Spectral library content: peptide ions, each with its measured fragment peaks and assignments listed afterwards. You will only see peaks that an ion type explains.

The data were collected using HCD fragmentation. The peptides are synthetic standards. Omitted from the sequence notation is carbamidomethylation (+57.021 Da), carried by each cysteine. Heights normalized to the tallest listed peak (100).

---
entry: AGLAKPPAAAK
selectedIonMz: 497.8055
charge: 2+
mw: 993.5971
peaks:
- [129.066, 2, "b2"]
- [129.102, 52, "y1-H2O"]
- [130.086, 11, "y1-NH3"]
- [143.118, 3, "internal GL-CO"]
- [147.113, 13, "y1"]
- [171.113, 2, "internal GL"]
- [200.139, 18, "y2-H2O"]
- [218.150, 9, "y2"]
- [240.134, 4, "internal PAA"]
- [242.150, 28, "b3"]
- [266.150, 6, "internal PPA"]
- [277.668, 3, "y6²⁺"]
- [285.192, 5, "a4"]
- [289.187, 4, "y3"]
- [309.192, 3, "b7-H2O²⁺"]
- [311.171, 4, "internal PAAA"]
- [313.187, 6, "b4"]
- [337.187, 15, "internal PPAA"]
- [341.716, 2, "y7²⁺"]
- [360.224, 3, "y4"]
- [380.229, 4, "b9-H2O²⁺"]
- [408.224, 14, "internal PPAAA"]
- [457.277, 16, "y5"]
- [462.287, 5, "y10²⁺"]
- [538.335, 3, "b6"]
- [554.329, 100, "y6"]
- [682.425, 12, "y7"]
- [706.424, 5, "b8"]
- [753.461, 10, "y8"]
- [777.461, 6, "b9"]
Chance of being right: 99%

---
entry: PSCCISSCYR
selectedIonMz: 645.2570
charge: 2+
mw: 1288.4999
peaks:
- [133.043, 7, "Imm-C(cam)"]
- [157.097, 17, "a2"]
- [175.119, 6, "y1"]
- [185.092, 22, "b2"]
- [248.070, 5, "internal SC"]
- [317.129, 3, "a3"]
- [321.069, 7, "internal CC"]
- [327.112, 24, "b3-H2O"]
- [338.182, 5, "y2"]
- [345.123, 14, "b3"]
- [408.101, 4, "internal SCC"]
- [434.152, 4, "internal CCI"]
- [473.201, 2, "y7²⁺"]
- [477.159, 6, "a4"]
- [498.214, 7, "y3"]
- [505.154, 20, "b4"]
- [544.209, 5, "y8-H2O²⁺"]
- [553.215, 33, "y8²⁺"]
- [585.245, 23, "y4"]
- [590.244, 7, "a5"]
- [596.730, 9, "y9²⁺"]
- [618.237, 14, "b5"]
- [636.252, 21, "precursor-H2O²⁺"]
- [672.277, 100, "y5"]
- [705.268, 4, "b6"]
- [785.361, 40, "y6"]
- [945.392, 54, "y7"]
- [1105.423, 47, "y8"]
- [1174.446, 6, "y9-H2O"]
- [1192.455, 57, "y9"]
Chance of being right: 99%

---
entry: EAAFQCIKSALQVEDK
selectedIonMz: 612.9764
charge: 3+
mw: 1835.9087
peaks:
- [120.081, 100, "Imm-F"]
- [129.102, 31, "y1-H2O"]
- [147.113, 14, "y1"]
- [173.092, 30, "a2"]
- [183.076, 17, "b2-H2O"]
- [191.118, 20, "internal AF-CO"]
- [201.087, 14, "b2"]
- [219.112, 7, "internal AF"]
- [262.139, 34, "y2"]
- [276.134, 16, "internal FQ"]
- [289.095, 8, "internal QC"]
- [391.182, 19, "y3"]
- [401.178, 9, "b4-H2O"]
- [436.165, 7, "internal FQC"]
- [490.250, 27, "y4"]
- [509.282, 15, "y9²⁺"]
- [600.296, 8, "y5-H2O"]
- [601.284, 13, "y5-NH3"]
- [618.308, 20, "y5"]
- [637.326, 8, "y11-NH3²⁺"]
- [645.839, 56, "y11²⁺"]
- [689.270, 8, "b6-H2O"]
- [700.863, 41, "y12-H2O²⁺"]
- [701.357, 74, "y12-NH3²⁺"]
- [709.868, 33, "y12²⁺"]
- [731.394, 21, "y6"]
- [783.403, 49, "y13²⁺"]
- [802.436, 16, "y7"]
- [818.922, 46, "y14²⁺"]
- [854.438, 9, "y15²⁺"]
- [889.462, 49, "y8"]
- [1017.558, 30, "y9"]
- [1130.645, 10, "y10"]
- [1290.672, 10, "y11"]
Chance of being right: 99%

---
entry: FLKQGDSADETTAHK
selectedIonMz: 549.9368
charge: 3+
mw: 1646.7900
peaks:
- [110.071, 24, "Imm-H"]
- [120.081, 100, "Imm-F"]
- [129.102, 70, "y1-H2O"]
- [147.113, 16, "y1"]
- [209.104, 9, "internal AH"]
- [233.164, 85, "a2"]
- [261.159, 20, "b2"]
- [266.161, 20, "y2-H2O"]
- [284.171, 41, "y2"]
- [334.670, 25, "y6-H2O²⁺"]
- [355.209, 20, "y3"]
- [388.702, 9, "b7²⁺"]
- [411.201, 9, "internal TTAH"]
- [429.208, 12, "internal KQGD"]
- [456.256, 31, "y4"]
- [481.734, 11, "b9²⁺"]
- [539.293, 10, "y5-H2O"]
- [557.305, 71, "y5"]
- [621.272, 21, "y12-H2O²⁺"]
- [630.278, 13, "y12²⁺"]
- [668.338, 21, "y6-H2O"]
- [685.320, 18, "y13-H2O²⁺"]
- [686.346, 45, "y6"]
- [689.363, 16, "b6"]
- [694.325, 59, "y13²⁺"]
- [750.868, 16, "y14²⁺"]
- [758.386, 11, "b7-H2O"]
- [776.392, 15, "b7"]
- [783.366, 15, "y7-H2O"]
- [801.373, 85, "y7"]
- [872.409, 17, "y8"]
- [962.456, 13, "b9"]
- [1131.494, 14, "y11"]
Chance of being right: 99%

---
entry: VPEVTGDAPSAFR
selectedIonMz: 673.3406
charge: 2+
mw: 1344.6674
peaks:
- [169.133, 14, "a2"]
- [175.119, 5, "y1"]
- [183.113, 2, "internal VT-H2O"]
- [197.128, 18, "b2"]
- [199.108, 16, "internal PE-CO"]
- [201.123, 5, "internal VT"]
- [227.102, 63, "internal PE"]
- [229.118, 3, "internal EV"]
- [274.104, 2, "internal TGD"]
- [298.175, 6, "a3"]
- [308.160, 3, "b3-H2O"]
- [322.187, 2, "y2"]
- [326.171, 63, "b3"]
- [397.244, 11, "a4"]
- [425.239, 11, "b4"]
- [427.218, 7, "internal PEVT"]
- [480.258, 2, "y4"]
- [526.287, 3, "b5"]
- [560.282, 3, "y5-NH3"]
- [577.309, 29, "y5"]
- [599.267, 5, "internal PEVTGD"]
- [614.801, 9, "y12-H2O²⁺"]
- [623.806, 40, "y12²⁺"]
- [631.318, 2, "y6-NH3"]
- [648.346, 67, "y6"]
- [698.337, 2, "b7"]
- [763.372, 12, "y7"]
- [820.394, 49, "y8"]
- [903.432, 3, "y9-H2O"]
- [921.442, 100, "y9"]
- [1002.503, 2, "y10-H2O"]
- [1020.510, 54, "y10"]
- [1131.541, 5, "y11-H2O"]
- [1149.552, 38, "y11"]
- [1246.605, 8, "y12"]
Chance of being right: 99%